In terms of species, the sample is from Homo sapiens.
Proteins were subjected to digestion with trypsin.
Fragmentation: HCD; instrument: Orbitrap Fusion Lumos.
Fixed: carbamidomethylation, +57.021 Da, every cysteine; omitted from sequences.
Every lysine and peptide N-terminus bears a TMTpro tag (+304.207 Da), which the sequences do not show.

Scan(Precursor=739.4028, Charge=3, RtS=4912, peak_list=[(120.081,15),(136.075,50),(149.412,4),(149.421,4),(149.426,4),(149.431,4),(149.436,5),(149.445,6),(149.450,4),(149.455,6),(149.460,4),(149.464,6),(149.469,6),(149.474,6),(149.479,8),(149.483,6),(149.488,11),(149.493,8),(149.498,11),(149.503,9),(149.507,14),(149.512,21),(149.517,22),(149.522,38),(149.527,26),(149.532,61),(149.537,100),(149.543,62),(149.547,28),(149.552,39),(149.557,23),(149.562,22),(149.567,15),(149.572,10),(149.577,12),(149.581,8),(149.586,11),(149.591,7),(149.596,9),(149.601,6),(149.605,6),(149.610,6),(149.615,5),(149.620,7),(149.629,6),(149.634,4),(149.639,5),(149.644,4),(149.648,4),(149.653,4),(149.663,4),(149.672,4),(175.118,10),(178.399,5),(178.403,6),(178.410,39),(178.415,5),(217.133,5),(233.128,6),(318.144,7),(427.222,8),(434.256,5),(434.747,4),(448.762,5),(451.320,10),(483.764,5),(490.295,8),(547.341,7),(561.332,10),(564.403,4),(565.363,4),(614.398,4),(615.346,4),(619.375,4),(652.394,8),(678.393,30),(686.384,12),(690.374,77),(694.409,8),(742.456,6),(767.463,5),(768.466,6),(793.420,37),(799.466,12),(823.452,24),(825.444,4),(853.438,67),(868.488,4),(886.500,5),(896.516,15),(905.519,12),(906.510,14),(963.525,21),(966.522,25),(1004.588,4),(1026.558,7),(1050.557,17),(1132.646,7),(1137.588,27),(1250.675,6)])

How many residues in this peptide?
Residues: 18.

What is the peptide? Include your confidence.
NAAEYLLSSGIN(deam)GSFLVR - 99%

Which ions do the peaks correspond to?
120.081 immonium F; 136.075 immonium Y; 175.118 y1+; 490.295 b2+; 561.332 b3+; 678.393 y6+; 690.374 b4+; 793.420 y7+; 825.444 a5+; 853.438 b5+; 906.510 y8+; 963.525 y9+; 966.522 b6+; 1050.557 y10+; 1137.588 y11+; 1250.675 y12+